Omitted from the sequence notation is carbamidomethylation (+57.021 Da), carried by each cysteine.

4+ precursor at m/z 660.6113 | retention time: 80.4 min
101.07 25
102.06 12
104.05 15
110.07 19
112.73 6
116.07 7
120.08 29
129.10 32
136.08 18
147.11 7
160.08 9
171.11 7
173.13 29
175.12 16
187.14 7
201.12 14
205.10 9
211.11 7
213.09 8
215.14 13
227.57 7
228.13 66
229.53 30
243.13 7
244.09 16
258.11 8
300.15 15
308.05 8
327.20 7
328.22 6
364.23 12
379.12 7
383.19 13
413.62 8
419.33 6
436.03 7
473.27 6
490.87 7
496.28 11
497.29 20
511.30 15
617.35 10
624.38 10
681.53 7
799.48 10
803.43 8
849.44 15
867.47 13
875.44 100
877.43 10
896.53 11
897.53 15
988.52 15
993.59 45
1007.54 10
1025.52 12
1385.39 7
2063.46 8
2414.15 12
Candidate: ILHFLQDASIGELTLIPQCSQKK (90%)
Calculated mass: 2638.4153 Da
Error: +0.3 ppm
Explained intensity: 36%
Backbone bonds with an ion: 7 of 22
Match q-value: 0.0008
Observed mass: 2638.416 Da
Stretches of unproven order: I1-H3, Q6-D7, A8-L15, P17-K22
Assignments: y1 147.11, y7 875.44, y8 988.52, b3 364.23, b4 511.30, b5 624.38, b7 867.47, y1-H2O 129.10, y4-NH3 473.27, int IGE 300.15, int LTL 328.22, imm(Q) 101.07, imm(E) 102.06, imm(H) 110.07, imm(F) 120.08

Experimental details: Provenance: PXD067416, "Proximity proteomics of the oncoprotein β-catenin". The biological source of the sample is Homo sapiens. Sample details: strain: HEK293T; material: cells, streptavidin pull-down of biotinylated proteins; treatment: biotin; dose: 500 µM biotin; time: 3 h biotin labelling; medium: DMEM with 10% fetal bovine serum. Proteins were cut into peptides with trypsin. Fragmentation: HCD; instrument: LTQ Orbitrap Velos.